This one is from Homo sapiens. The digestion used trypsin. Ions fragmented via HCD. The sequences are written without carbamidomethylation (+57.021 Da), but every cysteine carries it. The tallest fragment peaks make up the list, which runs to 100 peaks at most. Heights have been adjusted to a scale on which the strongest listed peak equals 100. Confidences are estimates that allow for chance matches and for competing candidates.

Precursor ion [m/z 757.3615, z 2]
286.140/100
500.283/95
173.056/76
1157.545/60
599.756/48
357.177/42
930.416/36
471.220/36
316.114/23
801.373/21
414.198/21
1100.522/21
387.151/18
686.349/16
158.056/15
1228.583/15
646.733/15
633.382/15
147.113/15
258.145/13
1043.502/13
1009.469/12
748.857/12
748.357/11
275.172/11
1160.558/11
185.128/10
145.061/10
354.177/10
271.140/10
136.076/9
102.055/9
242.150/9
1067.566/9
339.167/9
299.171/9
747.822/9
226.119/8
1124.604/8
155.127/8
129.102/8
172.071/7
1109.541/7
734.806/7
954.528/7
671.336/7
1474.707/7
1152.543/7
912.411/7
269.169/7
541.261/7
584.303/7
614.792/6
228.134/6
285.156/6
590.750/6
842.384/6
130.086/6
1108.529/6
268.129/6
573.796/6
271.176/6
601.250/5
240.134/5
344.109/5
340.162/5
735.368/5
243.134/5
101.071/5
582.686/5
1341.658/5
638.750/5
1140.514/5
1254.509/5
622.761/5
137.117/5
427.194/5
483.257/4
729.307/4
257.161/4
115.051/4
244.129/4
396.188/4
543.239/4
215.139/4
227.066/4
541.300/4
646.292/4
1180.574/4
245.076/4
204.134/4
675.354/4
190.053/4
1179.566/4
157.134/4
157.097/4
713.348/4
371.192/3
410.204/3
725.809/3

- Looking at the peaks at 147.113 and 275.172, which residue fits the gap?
  The gap equals 128.059 and corresponds to glutamine (Q), which has a residue mass of 128.059.

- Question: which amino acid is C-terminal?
  Lysine, K.

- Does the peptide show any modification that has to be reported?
  Yes, it carries carbamylation on the N-terminus.

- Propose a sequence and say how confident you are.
  [Carbamyl]-ELAGGLEDGEPQQK
Confidence: very high

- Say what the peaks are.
  101.071 (Q immonium); 102.055 (E immonium); 115.051 (internal GG); 129.102 (y1-H2O); 130.086 (y1-NH3); 145.061 (a1); 147.113 (y1); 157.134 (internal LA-CO); 173.056 (b1); 185.128 (internal LA); 215.139 (internal LE-CO); 226.119 (internal PQ); 227.066 (internal ED-H2O); 228.134 (internal GGL); 242.150 (internal LAG); 243.134 (internal LE); 245.076 (internal ED); 257.161 (y2-H2O); 258.145 (a2); 268.129 (b2-H2O); 275.172 (y2); 286.140 (b2); 299.171 (internal LAGG); 339.167 (b3-H2O); 354.177 (internal PQQ); 357.177 (b3); 396.188 (b4-H2O); 414.198 (b4); 471.220 (b5); 483.257 (y4-NH3); 500.283 (y4); 584.303 (b6); 614.792 (y12^2+); 671.336 (y13^2+); 686.349 (y6); 713.348 (b7); 748.357 (p-H2O^2+); 748.857 (p-H2O^2+ isotope); 801.373 (y7); 912.411 (y8-H2O); 930.416 (y8); 1043.502 (y9); 1100.522 (y10); 1140.514 (y11-NH3); 1157.545 (y11); 1228.583 (y12); 1341.658 (y13)

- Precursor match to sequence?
  Theoretical m/z 757.3601; mass error +1.9 ppm.